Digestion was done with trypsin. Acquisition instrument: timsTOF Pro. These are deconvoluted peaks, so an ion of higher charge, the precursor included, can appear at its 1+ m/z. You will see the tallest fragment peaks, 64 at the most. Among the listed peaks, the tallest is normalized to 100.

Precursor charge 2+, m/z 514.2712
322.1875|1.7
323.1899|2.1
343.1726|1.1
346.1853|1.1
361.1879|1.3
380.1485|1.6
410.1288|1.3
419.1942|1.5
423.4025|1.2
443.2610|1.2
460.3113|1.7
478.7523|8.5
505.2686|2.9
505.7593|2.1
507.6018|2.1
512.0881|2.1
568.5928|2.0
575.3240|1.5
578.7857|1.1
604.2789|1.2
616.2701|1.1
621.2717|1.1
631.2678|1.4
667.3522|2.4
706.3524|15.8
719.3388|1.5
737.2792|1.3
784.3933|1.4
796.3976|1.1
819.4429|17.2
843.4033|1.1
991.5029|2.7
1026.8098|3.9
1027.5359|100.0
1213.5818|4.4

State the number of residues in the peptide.
Peptide length = 8 residues.

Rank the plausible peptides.
AHLMK(hib)EGR [0.90]

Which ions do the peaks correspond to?
1027.5359 is prec; 819.4429 is y6; 706.3524 is y5; 478.7523 is y7(2+); 505.2686 is prec-H2O(2+); 667.3522 is b5; 505.7593 is prec-NH3(2+); 322.1875 is b3; 575.3240 is y4; 361.1879 is y3; 343.1726 is y3-H2O; 796.3976 is b6

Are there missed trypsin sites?
No.

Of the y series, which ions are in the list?
y3, y4, y5, y6 and y7.

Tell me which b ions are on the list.
b3, b5 and b6.